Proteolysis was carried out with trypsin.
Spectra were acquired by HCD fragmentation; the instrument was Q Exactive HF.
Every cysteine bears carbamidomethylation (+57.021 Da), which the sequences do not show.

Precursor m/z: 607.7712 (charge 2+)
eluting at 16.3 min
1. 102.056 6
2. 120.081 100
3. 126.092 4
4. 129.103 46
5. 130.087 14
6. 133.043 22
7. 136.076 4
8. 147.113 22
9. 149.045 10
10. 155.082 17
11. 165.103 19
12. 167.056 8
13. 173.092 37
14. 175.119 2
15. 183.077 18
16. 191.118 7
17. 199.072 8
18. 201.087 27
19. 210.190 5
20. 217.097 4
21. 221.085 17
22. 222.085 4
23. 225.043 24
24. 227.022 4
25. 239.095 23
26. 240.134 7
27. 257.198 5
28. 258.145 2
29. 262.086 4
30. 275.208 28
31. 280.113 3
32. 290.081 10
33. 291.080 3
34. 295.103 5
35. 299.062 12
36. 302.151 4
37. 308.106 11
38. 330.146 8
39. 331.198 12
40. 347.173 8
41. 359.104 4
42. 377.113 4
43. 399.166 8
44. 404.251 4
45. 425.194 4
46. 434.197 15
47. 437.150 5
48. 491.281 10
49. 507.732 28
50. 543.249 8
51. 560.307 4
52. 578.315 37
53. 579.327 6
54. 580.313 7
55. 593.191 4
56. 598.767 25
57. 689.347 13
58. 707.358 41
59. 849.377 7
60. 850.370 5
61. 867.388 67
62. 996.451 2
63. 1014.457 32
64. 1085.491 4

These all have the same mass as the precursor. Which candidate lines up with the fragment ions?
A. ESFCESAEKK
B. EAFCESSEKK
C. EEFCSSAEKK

B = EAFCESSEKK. Matched b and y ions by option: 5 for A, 13 for B and 5 for C.

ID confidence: 99%
Identified fragments: 120.081: immonium F; 867.388: y7; 129.103: y1-H2O; 707.358: y6; 173.092: a2; 578.315: y5; 1014.457: y8; 507.732: y8++; 275.208: y2; 201.087: b2; 598.767: precursor-H2O++; 133.043: immonium C(cam); 147.113: y1; 183.077: b2-H2O; 434.197: y7++; 130.087: y1-NH3; 689.347: y6-H2O; 308.106: FC internal; 290.081: CE internal; 491.281: y4; 543.249: y9++; 330.146: b3-H2O; 849.377: y7-H2O; 240.134: EK-H2O internal; 102.056: a1; 850.370: y7-NH3; 437.150: FCE internal; 257.198: y2-H2O; 404.251: y3; 1085.491: y9; 560.307: y5-H2O; 359.104: CES-H2O internal; 425.194: y7-H2O++; 377.113: CES internal; 262.086: CE-CO internal; 280.113: FC-CO internal; 996.451: y8-H2O; 258.145: EK internal